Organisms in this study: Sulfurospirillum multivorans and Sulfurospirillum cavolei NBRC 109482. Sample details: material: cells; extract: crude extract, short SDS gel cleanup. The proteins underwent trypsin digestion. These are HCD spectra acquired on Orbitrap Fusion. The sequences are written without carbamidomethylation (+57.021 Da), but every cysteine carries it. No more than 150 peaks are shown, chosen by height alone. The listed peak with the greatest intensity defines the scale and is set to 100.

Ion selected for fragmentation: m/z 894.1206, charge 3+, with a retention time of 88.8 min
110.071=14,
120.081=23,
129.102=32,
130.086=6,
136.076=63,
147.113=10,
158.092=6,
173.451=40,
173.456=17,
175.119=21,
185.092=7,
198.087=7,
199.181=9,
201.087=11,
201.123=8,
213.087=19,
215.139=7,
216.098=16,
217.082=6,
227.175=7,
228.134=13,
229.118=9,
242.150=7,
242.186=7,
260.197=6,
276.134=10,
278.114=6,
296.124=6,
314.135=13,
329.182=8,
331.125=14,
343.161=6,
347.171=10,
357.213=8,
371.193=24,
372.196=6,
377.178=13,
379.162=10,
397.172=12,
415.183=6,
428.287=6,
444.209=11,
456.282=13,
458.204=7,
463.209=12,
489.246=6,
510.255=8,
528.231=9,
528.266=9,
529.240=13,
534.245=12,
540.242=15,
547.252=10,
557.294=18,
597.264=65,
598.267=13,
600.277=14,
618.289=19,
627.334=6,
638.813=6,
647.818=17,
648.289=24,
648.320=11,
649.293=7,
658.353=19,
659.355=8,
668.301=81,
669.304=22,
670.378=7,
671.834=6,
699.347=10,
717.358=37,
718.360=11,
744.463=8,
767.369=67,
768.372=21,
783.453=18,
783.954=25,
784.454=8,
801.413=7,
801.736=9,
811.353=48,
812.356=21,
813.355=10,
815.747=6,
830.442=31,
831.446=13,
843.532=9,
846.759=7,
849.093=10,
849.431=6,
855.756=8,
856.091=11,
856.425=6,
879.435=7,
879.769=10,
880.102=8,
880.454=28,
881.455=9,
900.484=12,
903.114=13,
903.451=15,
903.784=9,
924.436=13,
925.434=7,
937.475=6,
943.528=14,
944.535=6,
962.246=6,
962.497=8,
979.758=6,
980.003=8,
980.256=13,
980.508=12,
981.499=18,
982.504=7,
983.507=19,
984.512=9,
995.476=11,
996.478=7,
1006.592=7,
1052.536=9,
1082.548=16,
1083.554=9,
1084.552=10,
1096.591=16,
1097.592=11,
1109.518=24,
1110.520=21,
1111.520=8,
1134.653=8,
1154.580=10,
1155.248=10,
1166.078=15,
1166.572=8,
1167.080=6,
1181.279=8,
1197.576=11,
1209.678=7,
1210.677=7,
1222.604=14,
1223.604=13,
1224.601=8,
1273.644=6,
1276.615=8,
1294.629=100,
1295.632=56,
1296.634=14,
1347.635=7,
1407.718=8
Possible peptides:
* EAFQAAVLINTDLPDTTLVAGYSDR, firm
Elemental formula: C118H186N30O41 | Monoisotopic mass: 2679.3392 Da | Mass error: +0.3 ppm | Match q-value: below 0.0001 | Organism: Sulfurospirillum multivorans | Residues whose order the peaks leave open: E1-A2, F3-A5, N10-D12, S23-D24
Labelled peaks: y1 at 175.12; y3 at 377.18; y4 at 540.24; y5 at 597.26; y6 at 668.30; y7 at 767.37; y8 at 880.45; y9 at 981.50; y10 at 1082.55; y11 at 1197.58; y12 at 1294.63; y12^2 at 647.82; y13 at 1407.72; b2 at 201.09; b5 at 547.25; b6 at 618.29; b7 at 717.36; b8 at 830.44; b9 at 943.53; b12 at 1273.64; y1-17 at 158.09; y12-18 at 1276.62; y12-18^2 at 638.81; b4-18 at 458.20; b5-18 at 529.24; b6-18 at 600.28; b7-18 at 699.35; int(PD-28) at 185.09; int(NT-18) at 198.09; int(LI-28) at 199.18; int(DL-28) at 201.12; int(PD) at 213.09; int(TL) at 215.14; int(NT) at 216.10; int(TD) at 217.08; int(LI) at 227.18; int(IN) at 228.13; int(DL) at 229.12; int(AAV) at 242.15; int(FQ) at 276.13; int(PDT-18) at 296.12; int(PDT) at 314.14; int(INT) at 329.18; int(NTD) at 331.13; int(AFQ) at 347.17; int(AGYS) at 379.16; int(PDTT) at 415.18; int(INTD) at 444.21; int(PDTTL) at 528.27; int(PDTTLV) at 627.33; immonium F at 120.08; immonium Y at 136.08; y5 iso1 at 598.27; y12^2 iso1 at 648.32; y6 iso1 at 669.30; b7 iso1 at 718.36; y7 iso1 at 768.37; b8 iso1 at 831.45; y8 iso1 at 881.46; b9 iso1 at 944.54; y9 iso1 at 982.50; y10 iso1 at 1083.55; y10 iso2 at 1084.55; y12 iso1 at 1295.63; y12 iso2 at 1296.63